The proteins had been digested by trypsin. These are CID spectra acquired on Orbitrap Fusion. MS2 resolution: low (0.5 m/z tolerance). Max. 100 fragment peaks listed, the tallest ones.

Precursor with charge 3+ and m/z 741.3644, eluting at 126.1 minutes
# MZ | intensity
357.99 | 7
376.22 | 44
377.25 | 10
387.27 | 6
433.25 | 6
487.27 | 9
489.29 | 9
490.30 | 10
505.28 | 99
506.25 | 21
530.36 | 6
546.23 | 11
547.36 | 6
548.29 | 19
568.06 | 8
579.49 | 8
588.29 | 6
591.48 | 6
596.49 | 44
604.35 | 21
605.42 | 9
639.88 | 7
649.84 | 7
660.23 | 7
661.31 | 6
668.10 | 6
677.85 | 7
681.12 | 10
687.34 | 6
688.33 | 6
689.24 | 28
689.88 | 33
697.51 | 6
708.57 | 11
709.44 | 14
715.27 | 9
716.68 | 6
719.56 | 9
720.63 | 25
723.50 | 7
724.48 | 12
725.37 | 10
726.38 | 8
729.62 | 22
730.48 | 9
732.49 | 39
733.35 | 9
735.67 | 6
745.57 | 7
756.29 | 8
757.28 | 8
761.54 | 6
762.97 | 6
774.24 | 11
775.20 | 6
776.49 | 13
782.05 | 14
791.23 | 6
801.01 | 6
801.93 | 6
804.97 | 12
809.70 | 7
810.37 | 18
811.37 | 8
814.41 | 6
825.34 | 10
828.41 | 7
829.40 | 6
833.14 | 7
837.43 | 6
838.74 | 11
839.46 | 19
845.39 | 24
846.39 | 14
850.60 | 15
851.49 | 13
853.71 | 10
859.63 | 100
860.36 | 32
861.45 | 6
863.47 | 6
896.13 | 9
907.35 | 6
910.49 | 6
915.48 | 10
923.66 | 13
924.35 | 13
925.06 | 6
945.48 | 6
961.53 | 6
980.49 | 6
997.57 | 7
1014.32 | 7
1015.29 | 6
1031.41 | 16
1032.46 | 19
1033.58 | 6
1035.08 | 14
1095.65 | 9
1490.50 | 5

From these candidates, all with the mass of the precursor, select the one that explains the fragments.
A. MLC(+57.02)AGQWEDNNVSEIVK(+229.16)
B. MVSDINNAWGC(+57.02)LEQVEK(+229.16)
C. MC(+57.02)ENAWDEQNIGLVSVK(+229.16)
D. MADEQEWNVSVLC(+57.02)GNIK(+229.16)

Answer B: MVSDINNAWGC(+57.02)LEQVEK(+229.16). Match counts for b and y ions: 6 for A, 18 for B, 5 for C and 4 for D.

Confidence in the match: 0.99
Marked peaks:
y1 376.22
y2 505.28
y3 604.35
y4 732.49
y8(2+) 596.49
y9(2+) 689.24
y11(2+) 782.05
y12(2+) 838.74
b4 433.25
b5 546.23
b6 660.23
b7 774.24
b8 845.39
b9 1031.41
b15(2+) 859.63
b16(2+) 924.35
y2-H2O 487.27
b7-H2O 756.29
y1 iso1 377.25
y2 iso1 506.25
y3 iso1 605.42
y4 iso1 733.35
b7 iso1 775.20
b8 iso1 846.39